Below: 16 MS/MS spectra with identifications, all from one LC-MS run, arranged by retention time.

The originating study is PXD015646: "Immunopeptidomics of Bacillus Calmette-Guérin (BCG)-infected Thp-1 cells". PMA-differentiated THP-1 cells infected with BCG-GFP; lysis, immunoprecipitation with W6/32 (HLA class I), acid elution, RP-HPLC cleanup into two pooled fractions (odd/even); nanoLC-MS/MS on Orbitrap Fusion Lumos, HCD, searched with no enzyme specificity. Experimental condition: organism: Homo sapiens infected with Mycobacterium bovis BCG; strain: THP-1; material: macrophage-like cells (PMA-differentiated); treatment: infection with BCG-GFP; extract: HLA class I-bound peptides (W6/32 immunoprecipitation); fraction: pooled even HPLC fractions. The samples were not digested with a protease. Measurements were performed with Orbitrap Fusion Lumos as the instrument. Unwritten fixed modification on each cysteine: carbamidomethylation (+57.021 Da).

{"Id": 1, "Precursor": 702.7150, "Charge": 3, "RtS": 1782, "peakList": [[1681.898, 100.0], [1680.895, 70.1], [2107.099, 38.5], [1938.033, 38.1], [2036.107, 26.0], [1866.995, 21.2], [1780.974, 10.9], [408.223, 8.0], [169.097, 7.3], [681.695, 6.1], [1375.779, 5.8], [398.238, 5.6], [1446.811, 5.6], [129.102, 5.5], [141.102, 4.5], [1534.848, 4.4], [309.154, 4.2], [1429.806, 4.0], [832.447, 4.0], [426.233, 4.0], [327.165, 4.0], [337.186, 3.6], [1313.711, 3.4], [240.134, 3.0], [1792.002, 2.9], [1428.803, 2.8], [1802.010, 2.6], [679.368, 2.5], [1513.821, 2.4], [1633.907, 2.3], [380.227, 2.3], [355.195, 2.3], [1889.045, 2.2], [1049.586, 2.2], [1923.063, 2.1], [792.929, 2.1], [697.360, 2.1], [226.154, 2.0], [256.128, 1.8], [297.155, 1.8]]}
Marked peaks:
ion	m/z
y12	1313.71
y16	1680.90
y18	1867.00
y19	1938.03
b2	169.10
b3	240.13
b4	327.17
b5	426.23
y16-17^2	832.45
b4-18	309.15
b5-18	408.22
a2	141.10
a5	398.24
internal PK	226.15
internal PAS	256.13
internal PAQ	297.16
internal PASV	355.20
y16 iso1	1681.90
Top hit: APASVPAQAPKRTQAPTKASE [90%]
Monoisotopic mass: 2105.1229 Da
Matched intensity: 67%
Bond coverage: 5 of 20
Protein match: Large ribosomal subunit protein eL29 (RPL29, P47914)
Precursor neutral mass: 2105.123 Da
Residues whose order the peaks leave open: A1-P2, P6-A9, P10-E21

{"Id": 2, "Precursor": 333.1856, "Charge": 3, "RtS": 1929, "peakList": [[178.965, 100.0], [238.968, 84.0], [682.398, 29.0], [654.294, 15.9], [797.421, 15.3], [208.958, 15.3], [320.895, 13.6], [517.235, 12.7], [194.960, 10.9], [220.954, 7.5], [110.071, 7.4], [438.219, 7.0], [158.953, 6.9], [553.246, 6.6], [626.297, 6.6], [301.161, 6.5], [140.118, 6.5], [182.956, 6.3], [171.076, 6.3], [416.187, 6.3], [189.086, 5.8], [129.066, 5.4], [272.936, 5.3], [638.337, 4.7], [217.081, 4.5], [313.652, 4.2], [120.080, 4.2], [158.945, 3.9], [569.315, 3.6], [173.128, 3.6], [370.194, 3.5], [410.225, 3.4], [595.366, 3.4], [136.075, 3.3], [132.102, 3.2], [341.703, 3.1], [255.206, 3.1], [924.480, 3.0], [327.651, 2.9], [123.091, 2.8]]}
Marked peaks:
ion	m/z
y1	132.10
y5	595.37
y6	682.40
y6^2	341.70
y7	797.42
a2	173.13
immonium H	110.07
Top hit: VTDSGRHIL [90%]
Monoisotopic mass: 996.5352 Da
Matched intensity: 15%
Bond coverage: 4 of 8
Protein match: Splicing regulator SDE2 (SDE2, Q6IQ49)
Precursor neutral mass: 996.535 Da
Residues whose order the peaks leave open: V1-T2, G5-I8

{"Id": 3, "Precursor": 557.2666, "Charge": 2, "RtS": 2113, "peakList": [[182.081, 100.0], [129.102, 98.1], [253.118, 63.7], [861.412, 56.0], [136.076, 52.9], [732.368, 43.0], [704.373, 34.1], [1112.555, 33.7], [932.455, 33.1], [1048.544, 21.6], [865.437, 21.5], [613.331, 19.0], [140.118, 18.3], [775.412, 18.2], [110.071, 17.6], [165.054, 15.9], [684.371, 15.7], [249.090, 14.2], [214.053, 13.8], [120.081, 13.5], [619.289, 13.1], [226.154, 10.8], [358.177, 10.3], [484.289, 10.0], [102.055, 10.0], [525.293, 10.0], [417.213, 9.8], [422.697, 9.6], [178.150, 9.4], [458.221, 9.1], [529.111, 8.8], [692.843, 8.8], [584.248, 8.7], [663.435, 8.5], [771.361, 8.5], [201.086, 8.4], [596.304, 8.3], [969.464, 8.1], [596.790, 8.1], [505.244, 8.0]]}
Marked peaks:
ion	m/z
y1	182.08
y2	253.12
y7	865.44
b2	249.09
b4	505.24
b5	619.29
b6	732.37
b7	861.41
b8	932.46
b6-17^2	358.18
b7-17^2	422.70
b8-17^2	458.22
a6	704.37
internal EA	201.09
internal KQNL	484.29
immonium E	102.06
immonium Y	136.08
Top hit: TM[+15.9949]KQNLEAY [99%]
Monoisotopic mass: 1112.5172 Da
Matched intensity: 56%
Bond coverage: 6 of 8
Protein match: Peregrin (BRPF1, P55201)
Precursor neutral mass: 1112.519 Da
Residues whose order the peaks leave open: T1-M2, K3-Q4

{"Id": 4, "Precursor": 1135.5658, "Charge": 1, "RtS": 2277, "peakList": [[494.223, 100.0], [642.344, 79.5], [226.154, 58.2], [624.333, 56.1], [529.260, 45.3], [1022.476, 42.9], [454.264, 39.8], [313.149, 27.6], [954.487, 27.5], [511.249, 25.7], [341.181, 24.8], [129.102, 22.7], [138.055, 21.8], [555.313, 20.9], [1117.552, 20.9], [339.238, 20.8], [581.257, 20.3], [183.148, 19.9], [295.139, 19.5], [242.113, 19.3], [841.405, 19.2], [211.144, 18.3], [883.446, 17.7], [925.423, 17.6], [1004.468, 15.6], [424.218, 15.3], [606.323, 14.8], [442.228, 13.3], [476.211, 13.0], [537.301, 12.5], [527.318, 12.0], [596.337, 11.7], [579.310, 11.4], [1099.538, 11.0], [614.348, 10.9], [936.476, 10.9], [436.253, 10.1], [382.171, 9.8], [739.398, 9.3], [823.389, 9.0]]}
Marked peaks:
ion	m/z
y5	494.22
y6	581.26
y9	925.42
y10	1022.48
b2	211.14
b3	339.24
b4	454.26
b5	555.31
b6	642.34
b7	739.40
b9	883.45
b10	954.49
y5-18	476.21
y10-18	1004.47
b5-18	537.30
b6-18	624.33
b10-18	936.48
a2	183.15
a5	527.32
a6	614.35
parent-18	1117.55
internal PK	226.15
internal SPG	242.11
internal PGSA	313.15
internal PKD	341.18
internal PKDT	442.23
internal PKDTS	529.26
Top hit: LPKDTSPGSAY [99%]
Monoisotopic mass: 1134.5557 Da
Matched intensity: 79%
Bond coverage: 9 of 10
Protein match: 26S proteasome non-ATPase regulatory subunit 1 (PSMD1, Q99460)
Precursor neutral mass: 1134.559 Da
Residues whose order the peaks leave open: G8-S9

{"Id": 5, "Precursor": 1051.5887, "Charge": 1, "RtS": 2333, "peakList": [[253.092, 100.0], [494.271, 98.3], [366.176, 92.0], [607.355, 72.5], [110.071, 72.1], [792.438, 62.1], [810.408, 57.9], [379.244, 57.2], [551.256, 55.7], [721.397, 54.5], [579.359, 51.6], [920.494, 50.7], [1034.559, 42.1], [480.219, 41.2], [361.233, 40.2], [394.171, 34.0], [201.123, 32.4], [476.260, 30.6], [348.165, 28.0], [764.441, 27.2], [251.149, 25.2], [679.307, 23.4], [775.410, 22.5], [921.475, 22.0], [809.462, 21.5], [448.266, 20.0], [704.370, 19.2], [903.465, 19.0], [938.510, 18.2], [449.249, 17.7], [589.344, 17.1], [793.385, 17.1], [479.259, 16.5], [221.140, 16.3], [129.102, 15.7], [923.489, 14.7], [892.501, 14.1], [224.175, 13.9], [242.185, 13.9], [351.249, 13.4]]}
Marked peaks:
ion	m/z
y7	810.41
y8	923.49
b2	242.19
b3	379.24
b4	494.27
b5	607.36
b6	721.40
b7	792.44
b8	920.49
y7-17	793.39
b4-18	476.26
b5-18	589.34
b6-17	704.37
b7-17	775.41
b8-17	903.47
a3	351.25
a5	579.36
a7	764.44
a8	892.50
parent-17	1034.56
internal LH	251.15
internal HD	253.09
internal LHD	366.18
internal LHDI	479.26
internal HDIN	480.22
immonium H	110.07
Top hit: KLHDINAQL [99%]
Monoisotopic mass: 1050.5822 Da
Matched intensity: 75%
Bond coverage: 8 of 8
Protein match: AP-1 complex subunit beta-1 (AP1B1, Q10567)
Precursor neutral mass: 1050.581 Da
Residues whose order the peaks leave open: none

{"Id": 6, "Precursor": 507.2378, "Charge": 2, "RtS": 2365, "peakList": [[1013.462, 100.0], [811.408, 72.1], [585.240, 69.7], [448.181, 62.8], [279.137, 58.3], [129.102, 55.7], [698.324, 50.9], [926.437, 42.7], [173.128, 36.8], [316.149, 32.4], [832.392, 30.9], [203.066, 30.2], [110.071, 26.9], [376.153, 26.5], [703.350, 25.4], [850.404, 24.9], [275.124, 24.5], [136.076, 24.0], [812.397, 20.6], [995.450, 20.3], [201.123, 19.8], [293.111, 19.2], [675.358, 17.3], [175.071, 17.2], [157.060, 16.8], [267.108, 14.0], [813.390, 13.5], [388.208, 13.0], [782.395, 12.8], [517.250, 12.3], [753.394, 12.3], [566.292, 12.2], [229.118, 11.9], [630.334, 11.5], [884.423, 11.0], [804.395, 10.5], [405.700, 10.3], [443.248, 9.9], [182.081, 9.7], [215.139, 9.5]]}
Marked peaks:
ion	m/z
y1	182.08
y3	448.18
y4	585.24
y5	698.32
y6	811.41
y7	926.44
b2	203.07
b3	316.15
b5	566.29
b6	703.35
b7	832.39
y2-18	293.11
a2	175.07
a6	675.36
a7	804.40
parent	1013.46
internal DL-28	201.12
internal DL	229.12
internal HE	267.11
internal HH	275.12
internal LHH	388.21
internal LHHE	517.25
immonium H	110.07
immonium Y	136.08
Top hit: SDLLHHEY [99%]
Monoisotopic mass: 1012.4614 Da
Matched intensity: 68%
Bond coverage: 7 of 7
Protein match: Cyclin-dependent kinase-like 3 (CDKL3, Q8IVW4)
Precursor neutral mass: 1012.461 Da
Residues whose order the peaks leave open: none

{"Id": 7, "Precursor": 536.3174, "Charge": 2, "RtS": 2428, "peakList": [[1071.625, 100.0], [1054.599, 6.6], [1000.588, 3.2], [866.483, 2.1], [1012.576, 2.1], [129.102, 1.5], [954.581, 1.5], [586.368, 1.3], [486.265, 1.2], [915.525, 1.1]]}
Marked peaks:
ion	m/z
y5	586.37
y8	915.53
b4	486.27
b7-17	866.48
parent	1071.63
Top hit: RLTDRLQVA [90%]
Monoisotopic mass: 1070.6196 Da
Matched intensity: 88%
Bond coverage: 2 of 8
Protein match: Serine/threonine-protein kinase pim-2 (PIM2, Q9P1W9)
Precursor neutral mass: 1070.620 Da
Residues whose order the peaks leave open: L2-D4, R5-A9

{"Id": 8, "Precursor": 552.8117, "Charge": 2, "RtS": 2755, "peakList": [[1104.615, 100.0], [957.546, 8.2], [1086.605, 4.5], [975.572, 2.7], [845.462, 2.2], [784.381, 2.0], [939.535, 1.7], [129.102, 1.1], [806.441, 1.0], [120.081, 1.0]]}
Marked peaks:
ion	m/z
y8	975.57
b8	939.54
y7-17	845.46
y8-18	957.55
parent	1104.62
immonium F	120.08
Top hit: EIARERLAF [90%]
Monoisotopic mass: 1103.6087 Da
Matched intensity: 93%
Bond coverage: 2 of 8
Protein match: Scaffold attachment factor B1 (SAFB, Q15424)
Precursor neutral mass: 1103.609 Da
Residues whose order the peaks leave open: I2-A8

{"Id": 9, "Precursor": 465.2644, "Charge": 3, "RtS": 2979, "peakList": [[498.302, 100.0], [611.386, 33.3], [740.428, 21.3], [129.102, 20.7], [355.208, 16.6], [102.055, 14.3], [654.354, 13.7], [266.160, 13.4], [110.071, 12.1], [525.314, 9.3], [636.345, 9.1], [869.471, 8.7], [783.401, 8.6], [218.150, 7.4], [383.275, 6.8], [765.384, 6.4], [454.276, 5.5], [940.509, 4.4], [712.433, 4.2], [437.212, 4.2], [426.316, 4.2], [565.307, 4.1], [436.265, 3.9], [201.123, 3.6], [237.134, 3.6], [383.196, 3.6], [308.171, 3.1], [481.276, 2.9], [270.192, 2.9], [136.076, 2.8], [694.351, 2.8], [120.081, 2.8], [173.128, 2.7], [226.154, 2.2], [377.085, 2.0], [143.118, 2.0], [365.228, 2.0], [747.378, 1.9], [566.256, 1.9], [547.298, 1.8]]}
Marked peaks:
ion	m/z
y2	218.15
y3	355.21
y4	454.28
y5	525.31
y6	654.35
y7	783.40
b2	270.19
b3	383.28
b4	498.30
b5	611.39
b6	740.43
b7	869.47
b8	940.51
y2-17	201.12
y4-18	436.27
y6-18	636.35
y7-18	765.38
y7-18^2	383.20
b4-17	481.28
a6	712.43
internal VH	237.13
internal HK	266.16
internal AVH	308.17
internal VHK	365.23
internal EAVH	437.21
immonium E	102.06
immonium H	110.07
Top hit: RLLDIEEAVHKA [99%]
Monoisotopic mass: 1392.7725 Da
Matched intensity: 86%
Bond coverage: 9 of 11
Protein match: Xin actin-binding repeat-containing protein 1 (XIRP1, Q702N8)
Precursor neutral mass: 1392.771 Da
Residues whose order the peaks leave open: R1-L2, K11-A12

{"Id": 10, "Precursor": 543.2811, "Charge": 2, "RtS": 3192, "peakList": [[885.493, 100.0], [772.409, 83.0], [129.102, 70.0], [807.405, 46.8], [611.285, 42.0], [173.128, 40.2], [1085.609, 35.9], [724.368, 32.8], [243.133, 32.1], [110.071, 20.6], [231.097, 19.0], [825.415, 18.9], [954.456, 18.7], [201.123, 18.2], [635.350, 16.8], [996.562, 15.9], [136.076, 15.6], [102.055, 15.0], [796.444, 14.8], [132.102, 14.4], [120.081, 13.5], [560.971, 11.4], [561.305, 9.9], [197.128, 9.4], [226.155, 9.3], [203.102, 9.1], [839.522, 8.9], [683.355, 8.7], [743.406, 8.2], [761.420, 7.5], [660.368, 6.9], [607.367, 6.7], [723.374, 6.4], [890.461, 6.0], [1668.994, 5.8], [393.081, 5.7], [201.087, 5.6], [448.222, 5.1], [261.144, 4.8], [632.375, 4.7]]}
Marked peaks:
ion	m/z
y1	132.10
y2	261.14
b4	448.22
b5	611.29
b6	724.37
b7	825.42
b8	954.46
y2-18	243.13
b6-64	660.37
b7-64	761.42
b7-18	807.41
b8-64	890.46
immonium E	102.06
immonium Y	136.08
Top hit: KM[+15.9949]TAYITEL [99%]
Monoisotopic mass: 1084.5474 Da
Matched intensity: 32%
Bond coverage: 5 of 8
Protein match: Aryl hydrocarbon receptor nuclear translocator (ARNT, P27540)
Precursor neutral mass: 1084.548 Da
Residues whose order the peaks leave open: K1-A4

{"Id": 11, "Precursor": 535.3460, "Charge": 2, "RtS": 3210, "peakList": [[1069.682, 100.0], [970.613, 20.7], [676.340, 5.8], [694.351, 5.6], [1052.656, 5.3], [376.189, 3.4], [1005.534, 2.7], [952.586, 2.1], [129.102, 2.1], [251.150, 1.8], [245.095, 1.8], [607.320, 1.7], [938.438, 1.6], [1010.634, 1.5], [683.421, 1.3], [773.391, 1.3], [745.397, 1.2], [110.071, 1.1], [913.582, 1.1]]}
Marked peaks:
ion	m/z
y8	913.58
b6	683.42
b8	952.59
parent	1069.68
Top hit: RLLSVNIRV [90%]
Monoisotopic mass: 1068.6768 Da
Matched intensity: 64%
Bond coverage: 3 of 8
Protein match: Bifunctional glutamate/proline--tRNA ligase (EPRS1, P07814)
Precursor neutral mass: 1068.677 Da
Residues whose order the peaks leave open: L2-N6, I7-R8
Probably mixed in: HLLNESPM[+15.9949]L, 2+, precursor 535.27. Ions: b2 251.15, y3 376.19, b5 607.32, b6 694.35, b8 938.44

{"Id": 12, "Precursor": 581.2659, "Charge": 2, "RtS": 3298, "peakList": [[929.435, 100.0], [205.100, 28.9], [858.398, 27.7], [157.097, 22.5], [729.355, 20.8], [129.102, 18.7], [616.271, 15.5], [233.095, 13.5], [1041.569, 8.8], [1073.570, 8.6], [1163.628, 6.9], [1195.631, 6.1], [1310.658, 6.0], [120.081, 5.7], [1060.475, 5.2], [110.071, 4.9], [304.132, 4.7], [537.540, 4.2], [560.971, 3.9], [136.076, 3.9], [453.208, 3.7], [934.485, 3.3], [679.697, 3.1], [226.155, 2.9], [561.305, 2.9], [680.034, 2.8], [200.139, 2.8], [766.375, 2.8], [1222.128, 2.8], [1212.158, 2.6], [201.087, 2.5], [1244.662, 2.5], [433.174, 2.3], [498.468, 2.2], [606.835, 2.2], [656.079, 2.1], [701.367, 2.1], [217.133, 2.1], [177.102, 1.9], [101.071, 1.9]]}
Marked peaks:
ion	m/z
y3	453.21
y4	616.27
y5	729.36
y6	858.40
y7	929.44
y8	1060.48
b2	233.10
b3	304.13
b4	433.17
a2	205.10
internal AE	201.09
immonium Y	136.08
Top hit: TMAEIYRDY [99%]
Monoisotopic mass: 1160.5172 Da
Matched intensity: 62%
Bond coverage: 6 of 8
Protein match: Microtubule-associated protein 1 light chain 3 gamma (MAP1LC3C, Q9BXW4)
Precursor neutral mass: 1160.517 Da
Residues whose order the peaks leave open: R7-Y9

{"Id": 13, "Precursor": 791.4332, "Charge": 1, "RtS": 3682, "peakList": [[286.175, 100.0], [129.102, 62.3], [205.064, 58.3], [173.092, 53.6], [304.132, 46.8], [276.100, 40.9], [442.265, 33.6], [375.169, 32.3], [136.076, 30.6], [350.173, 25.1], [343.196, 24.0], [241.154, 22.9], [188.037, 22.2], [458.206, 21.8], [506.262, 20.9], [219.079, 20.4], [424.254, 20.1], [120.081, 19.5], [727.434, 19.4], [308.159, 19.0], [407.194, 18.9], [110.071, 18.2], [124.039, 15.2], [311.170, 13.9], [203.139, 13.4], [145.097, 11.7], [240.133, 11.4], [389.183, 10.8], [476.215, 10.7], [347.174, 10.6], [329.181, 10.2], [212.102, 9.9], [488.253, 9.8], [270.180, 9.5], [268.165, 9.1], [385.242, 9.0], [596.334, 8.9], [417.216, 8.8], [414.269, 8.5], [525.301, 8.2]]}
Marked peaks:
ion	m/z
y2	203.14
y3	350.17
y4	407.19
y5	506.26
b2	173.09
b3	286.18
b4	385.24
b5	442.27
y4-64	343.20
y4-18	389.18
b5-18	424.25
b6-64	525.30
b7-64	596.33
a2	145.10
a5	414.27
parent-64	727.43
internal IVG	270.18
internal GM[+15.9949]A	276.10
internal VGM[+15.9949]	304.13
internal VGM[+15.9949]A	375.17
internal IVGM[+15.9949]	417.22
Top hit: TAIVGM[+15.9949]AL [99%]
Monoisotopic mass: 790.4259 Da
Matched intensity: 57%
Bond coverage: 5 of 7
Protein match: ATP-citrate synthase (ACLY, P53396)
Precursor neutral mass: 790.426 Da
Residues whose order the peaks leave open: T1-A2, A7-L8

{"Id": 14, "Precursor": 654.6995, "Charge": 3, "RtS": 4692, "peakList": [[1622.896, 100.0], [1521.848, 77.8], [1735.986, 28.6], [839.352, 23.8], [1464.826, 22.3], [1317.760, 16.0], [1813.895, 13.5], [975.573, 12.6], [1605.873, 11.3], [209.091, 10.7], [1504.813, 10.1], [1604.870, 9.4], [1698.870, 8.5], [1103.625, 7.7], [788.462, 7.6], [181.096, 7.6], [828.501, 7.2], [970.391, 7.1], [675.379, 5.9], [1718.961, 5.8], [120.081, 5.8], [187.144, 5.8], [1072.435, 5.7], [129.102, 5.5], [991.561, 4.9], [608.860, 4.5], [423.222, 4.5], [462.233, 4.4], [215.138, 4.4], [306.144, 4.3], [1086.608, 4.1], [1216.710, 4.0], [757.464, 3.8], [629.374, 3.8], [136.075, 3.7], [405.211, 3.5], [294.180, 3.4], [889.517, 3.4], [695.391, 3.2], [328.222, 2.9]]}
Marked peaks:
ion	m/z
y5	629.37
y6	757.46
y7	828.50
y8	975.57
y9	1103.63
y10	1216.71
y10^2	608.86
y11	1317.76
y12	1464.83
y13	1521.85
y14	1622.90
y15	1735.99
y9-17	1086.61
y13-17	1504.81
y14-18	1604.87
y14-17	1605.87
y15-17	1718.96
b2-18	209.09
b4-18	423.22
internal IT-28	187.14
internal IT	215.14
internal TGF	306.14
immonium F	120.08
Top hit: EPITGFTLQFAKRLQVN [99%]
Monoisotopic mass: 1961.0734 Da
Matched intensity: 76%
Bond coverage: 11 of 16
Protein match: Platelet glycoprotein 4 (CD36, P16671)
Precursor neutral mass: 1961.077 Da
Residues whose order the peaks leave open: E1-P2, R13-N17

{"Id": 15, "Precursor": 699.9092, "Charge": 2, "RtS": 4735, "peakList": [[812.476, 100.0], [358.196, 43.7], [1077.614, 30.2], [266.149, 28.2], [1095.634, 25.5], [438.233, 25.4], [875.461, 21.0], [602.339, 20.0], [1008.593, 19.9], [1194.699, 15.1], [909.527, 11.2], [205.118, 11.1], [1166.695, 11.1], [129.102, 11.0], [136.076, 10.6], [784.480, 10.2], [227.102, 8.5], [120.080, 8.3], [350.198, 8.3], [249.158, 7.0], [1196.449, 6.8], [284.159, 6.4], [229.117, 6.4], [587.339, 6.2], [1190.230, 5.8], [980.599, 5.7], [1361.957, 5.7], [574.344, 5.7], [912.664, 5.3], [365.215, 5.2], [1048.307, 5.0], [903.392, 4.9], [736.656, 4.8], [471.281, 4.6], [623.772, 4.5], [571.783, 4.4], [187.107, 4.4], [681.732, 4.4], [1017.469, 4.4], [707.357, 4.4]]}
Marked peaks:
ion	m/z
y2	205.12
y6	587.34
b5	602.34
b6^2	350.20
b7	812.48
b8	909.53
b9	1008.59
b10	1095.63
b11	1194.70
y2-18	187.11
b10-18	1077.61
a5	574.34
a7	784.48
a9	980.60
a11	1166.70
internal PVS-18	266.15
internal PVS	284.16
immonium F	120.08
Top hit: RAQFVPLPVSVSV [99%]
Monoisotopic mass: 1397.8031 Da
Matched intensity: 62%
Bond coverage: 7 of 12
Protein match: Alpha-2-HS-glycoprotein (AHSG, P12763)
Precursor neutral mass: 1397.804 Da
Residues whose order the peaks leave open: R1-V5, S12-V13

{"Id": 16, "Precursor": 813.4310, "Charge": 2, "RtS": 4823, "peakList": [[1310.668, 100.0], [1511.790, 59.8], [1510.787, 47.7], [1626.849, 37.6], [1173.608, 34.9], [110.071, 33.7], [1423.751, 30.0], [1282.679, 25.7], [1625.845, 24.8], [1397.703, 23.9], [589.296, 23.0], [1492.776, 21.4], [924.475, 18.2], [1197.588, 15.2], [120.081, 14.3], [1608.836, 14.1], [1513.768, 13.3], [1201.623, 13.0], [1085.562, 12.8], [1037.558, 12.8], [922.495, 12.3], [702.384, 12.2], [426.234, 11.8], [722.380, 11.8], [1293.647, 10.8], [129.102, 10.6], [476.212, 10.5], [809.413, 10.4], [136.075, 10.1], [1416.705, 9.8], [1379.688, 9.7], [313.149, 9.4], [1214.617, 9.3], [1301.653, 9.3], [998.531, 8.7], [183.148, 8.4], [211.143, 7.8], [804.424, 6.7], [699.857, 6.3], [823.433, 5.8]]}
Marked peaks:
ion	m/z
y8	823.43
y9	924.48
y10	1037.56
b2	211.14
b4	426.23
b5	589.30
b6	702.38
b11	1173.61
b12	1310.67
b13	1423.75
b14	1510.79
y13-18	1397.70
b12-17	1293.65
b14-18	1492.78
a2	183.15
a12	1282.68
parent-18^2	804.42
parent	1625.85
internal PSQ	313.15
internal PSQY	476.21
immonium H	110.07
immonium Y	136.08
b14 iso1	1511.79
parent iso1	1626.85
Top hit: LPSQYITGLAEHLSP [95%]
Monoisotopic mass: 1624.8461 Da
Matched intensity: 76%
Bond coverage: 9 of 14
Protein match: Lysosomal alpha-glucosidase (GAA, P10253)
Precursor neutral mass: 1624.847 Da
Residues whose order the peaks leave open: L1-P2, S3-Q4, G8-E11